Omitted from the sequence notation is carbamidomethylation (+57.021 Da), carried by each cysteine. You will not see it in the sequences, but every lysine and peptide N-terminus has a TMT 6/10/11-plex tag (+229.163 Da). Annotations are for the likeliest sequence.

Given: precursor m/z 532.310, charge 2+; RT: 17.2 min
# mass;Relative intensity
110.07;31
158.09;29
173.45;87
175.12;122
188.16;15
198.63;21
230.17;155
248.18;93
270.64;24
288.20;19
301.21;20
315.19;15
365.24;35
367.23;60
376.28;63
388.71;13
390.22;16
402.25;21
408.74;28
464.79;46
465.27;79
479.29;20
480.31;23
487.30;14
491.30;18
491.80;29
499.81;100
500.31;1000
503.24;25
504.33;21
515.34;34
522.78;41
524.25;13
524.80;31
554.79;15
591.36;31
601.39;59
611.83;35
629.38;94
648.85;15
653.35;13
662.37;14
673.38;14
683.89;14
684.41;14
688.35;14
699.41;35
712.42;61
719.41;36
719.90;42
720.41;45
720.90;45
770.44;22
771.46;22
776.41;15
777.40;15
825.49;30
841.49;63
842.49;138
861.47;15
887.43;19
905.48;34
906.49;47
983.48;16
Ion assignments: y1-17 = 158.09, y1 = 175.12, intact tag = 230.17, y2 = 288.20, b1 = 301.21, b2 = 402.25, parent-64^2 = 500.31, b3 = 515.34, a4 = 601.39, b4 = 629.38, y5 = 662.37, y6-64 = 699.41, b5-64 = 712.42, b5 = 776.41
Candidates:
1) ATINM(+15.99)LR 90%
Mods: oxidation on M5
Cleavages seen: 6 of 6
Protein match: Large ribosomal subunit protein uL30w (RPL7D, Q9LHP1)
Location: 124-130
Protein's organism: Arabidopsis thaliana
Observed mass: 1062.605 Da
Order not fixed by the main ion series: none

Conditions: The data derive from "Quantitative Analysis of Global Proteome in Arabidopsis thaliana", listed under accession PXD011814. Sampled organism(s): Arabidopsis thaliana. Quantitative proteomics of Arabidopsis thaliana seedlings comparing the gr1 mutant with wild type. Samples were TMT 6-plex labelled, pooled and fractionated by high pH reverse-phase HPLC, so each run is one fraction of the mixed sample. Sample conditions: material: seedling. Proteolysis: trypsin. The measurements used Q Exactive as the mass spectrometer and HCD for fragmentation.